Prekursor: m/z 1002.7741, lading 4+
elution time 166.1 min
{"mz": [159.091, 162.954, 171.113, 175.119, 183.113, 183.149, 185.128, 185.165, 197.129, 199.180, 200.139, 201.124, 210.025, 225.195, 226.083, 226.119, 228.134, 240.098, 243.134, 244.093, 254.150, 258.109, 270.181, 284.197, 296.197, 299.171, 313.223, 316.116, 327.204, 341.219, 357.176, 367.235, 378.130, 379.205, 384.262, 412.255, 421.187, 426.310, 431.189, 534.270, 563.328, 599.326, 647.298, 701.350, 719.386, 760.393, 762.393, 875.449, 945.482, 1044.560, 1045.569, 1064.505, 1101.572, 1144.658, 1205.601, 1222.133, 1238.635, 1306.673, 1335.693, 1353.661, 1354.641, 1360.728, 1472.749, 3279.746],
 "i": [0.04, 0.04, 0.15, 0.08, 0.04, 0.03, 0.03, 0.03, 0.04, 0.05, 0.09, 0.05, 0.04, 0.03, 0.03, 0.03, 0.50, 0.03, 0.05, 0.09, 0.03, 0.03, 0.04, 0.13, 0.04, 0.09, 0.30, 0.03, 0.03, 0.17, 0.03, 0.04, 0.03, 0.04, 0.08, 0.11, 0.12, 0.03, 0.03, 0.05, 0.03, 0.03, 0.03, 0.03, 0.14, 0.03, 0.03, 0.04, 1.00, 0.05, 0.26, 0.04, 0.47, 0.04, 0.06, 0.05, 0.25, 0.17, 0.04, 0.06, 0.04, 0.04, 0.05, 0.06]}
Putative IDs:
- IGGILANELSVDEAALHAAVIAINDAIDHGVPEGTLAAMR - 90%
Chemical formula: C174H287N49O57S; Explained intensity: 68%; Cleavages seen: 10 of 39; Precursor neutral mass: 4007.067 Da; Order not fixed by the main ion series: I1-G2, L5-I27, P32-E33, G34-M39
Peaks accounted for: 171.113 is b2+; 175.119 is y1+; 183.113 is LS-H2O internal; 185.128 is LA internal; 197.129 is VP internal; 200.139 is a3+; 201.124 is LS internal; 226.083 is NE-H2O internal; 228.134 is b3+; 243.134 is EL internal; 244.093 is NE internal; 254.150 is GVP internal; 284.197 is GIL internal; 299.171 is LAN internal; 313.223 is a4+; 316.116 is DEA internal; 341.219 is b4+; 357.176 is NEL internal; 412.255 is ILAN internal; 719.386 is y7+; 760.393 is y15-H2O++; 945.482 is y9+; 1044.560 is y10+; 1101.572 is y11+; 1238.635 is y12+; 1353.661 is y13+

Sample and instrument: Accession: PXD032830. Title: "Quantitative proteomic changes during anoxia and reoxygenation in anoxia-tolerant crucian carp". The study asks how the proteome of the anoxia-tolerant crucian carp responds to anoxia and reoxygenation. Brain, heart and liver from fish kept in normoxia, five days of anoxia, or five days of anoxia plus one day of reoxygenation (six fish per group) were analysed by label-free proteomics. Tissue lysis, acetone precipitation, reduction and alkylation, trypsin digestion, ZipTip C18 cleanup; nano-LC on a 50 cm PepMap C18 column with a Q Exactive, data-dependent top-10 HCD, label-free quantification. Proteins were subjected to digestion with trypsin. Spectrometer: Q Exactive.